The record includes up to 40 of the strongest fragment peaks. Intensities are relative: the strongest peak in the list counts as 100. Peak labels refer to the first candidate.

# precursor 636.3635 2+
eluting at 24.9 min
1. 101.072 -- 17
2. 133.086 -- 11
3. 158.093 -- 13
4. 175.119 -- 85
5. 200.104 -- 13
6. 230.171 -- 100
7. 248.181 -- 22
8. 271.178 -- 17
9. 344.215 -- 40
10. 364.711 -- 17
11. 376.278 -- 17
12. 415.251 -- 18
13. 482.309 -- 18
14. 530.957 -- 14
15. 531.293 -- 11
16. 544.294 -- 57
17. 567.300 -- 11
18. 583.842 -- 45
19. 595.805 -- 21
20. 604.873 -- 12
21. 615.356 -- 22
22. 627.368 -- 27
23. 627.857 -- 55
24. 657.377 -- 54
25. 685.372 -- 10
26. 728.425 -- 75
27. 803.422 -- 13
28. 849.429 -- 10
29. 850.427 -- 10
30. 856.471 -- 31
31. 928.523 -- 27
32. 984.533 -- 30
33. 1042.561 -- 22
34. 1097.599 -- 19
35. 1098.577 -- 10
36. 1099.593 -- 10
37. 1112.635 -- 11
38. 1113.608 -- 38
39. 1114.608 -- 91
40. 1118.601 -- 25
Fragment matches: 175.119: y1; 615.356: y5; 928.523: y8; 344.215: b1; 415.251: b2; 544.294: b3; 657.377: b4; 856.471: b6; 984.533: b7; 158.093: y1-NH3; 271.178: y2-NH3; 627.368: precursor-H2O^2; 627.857: precursor-NH3^2; 200.104: internal-AQ; 101.072: imm Q; 230.171: whole tag
Proposed peptide: (+229.16)-NAEIAQQLR - firm
Precursor error: -5.7 ppm
Matched intensity: 53%
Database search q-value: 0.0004
Measured neutral mass: 1270.712 Da

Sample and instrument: This sample is of Mus musculus origin. Sample details: material: brain; tmt mix: wobbler and wild type; fraction: 5. For digestion, trypsin was used. Instrument for these spectra: Q Exactive.